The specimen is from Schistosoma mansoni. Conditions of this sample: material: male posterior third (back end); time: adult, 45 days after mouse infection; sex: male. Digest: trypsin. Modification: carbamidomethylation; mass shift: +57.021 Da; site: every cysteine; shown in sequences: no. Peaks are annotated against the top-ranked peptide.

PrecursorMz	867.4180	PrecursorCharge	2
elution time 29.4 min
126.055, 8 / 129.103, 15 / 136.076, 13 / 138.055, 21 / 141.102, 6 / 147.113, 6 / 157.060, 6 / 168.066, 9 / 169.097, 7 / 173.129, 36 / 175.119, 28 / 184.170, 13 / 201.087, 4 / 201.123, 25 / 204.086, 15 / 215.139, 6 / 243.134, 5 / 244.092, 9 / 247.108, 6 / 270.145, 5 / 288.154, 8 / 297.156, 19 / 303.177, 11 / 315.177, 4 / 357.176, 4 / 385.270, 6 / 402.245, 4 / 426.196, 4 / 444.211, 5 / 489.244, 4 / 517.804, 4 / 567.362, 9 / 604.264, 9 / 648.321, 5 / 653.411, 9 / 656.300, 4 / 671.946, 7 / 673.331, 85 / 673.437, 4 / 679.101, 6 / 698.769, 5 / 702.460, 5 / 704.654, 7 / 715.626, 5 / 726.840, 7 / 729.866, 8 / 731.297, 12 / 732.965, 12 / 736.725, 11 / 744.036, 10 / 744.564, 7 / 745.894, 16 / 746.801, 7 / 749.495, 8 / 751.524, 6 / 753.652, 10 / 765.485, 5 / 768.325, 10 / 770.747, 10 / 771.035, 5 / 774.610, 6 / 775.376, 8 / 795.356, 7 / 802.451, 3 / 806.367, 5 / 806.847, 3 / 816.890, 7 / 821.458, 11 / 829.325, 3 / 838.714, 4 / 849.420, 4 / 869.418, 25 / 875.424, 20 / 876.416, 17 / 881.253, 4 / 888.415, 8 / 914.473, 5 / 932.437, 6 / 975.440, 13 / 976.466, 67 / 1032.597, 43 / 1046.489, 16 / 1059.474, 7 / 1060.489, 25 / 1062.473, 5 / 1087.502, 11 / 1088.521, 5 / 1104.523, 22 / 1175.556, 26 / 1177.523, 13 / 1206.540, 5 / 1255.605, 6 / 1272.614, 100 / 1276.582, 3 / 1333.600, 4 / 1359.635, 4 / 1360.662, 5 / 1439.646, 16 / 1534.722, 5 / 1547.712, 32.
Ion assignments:
a2	173.13
y1	175.12
b2	201.12
b3-H2O	270.15
b3	288.15
int. PAQ	297.16
y2	303.18
b4-H2O	357.18
b5-H2O	444.21
y4	489.24
y6-NH3	656.30
y6	673.33
y8	875.42
y9	976.47
y10-NH3	1087.50
y10	1104.52
y11	1175.56
y12-NH3	1255.61
y12	1272.61
y13	1359.64
Assignment: SISSSPAQTTTPSGEQR (confident, 99%)
Formula: C69H116N22O30 | Precursor error: -0.8 ppm | Matched intensity: 41% | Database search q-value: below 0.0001 | From protein: Putative aquaporin-3 (G4V740) | Observed mass: 1732.821 Da | Residues the ladder does not order: S1-I2, P12-S13, G14-E15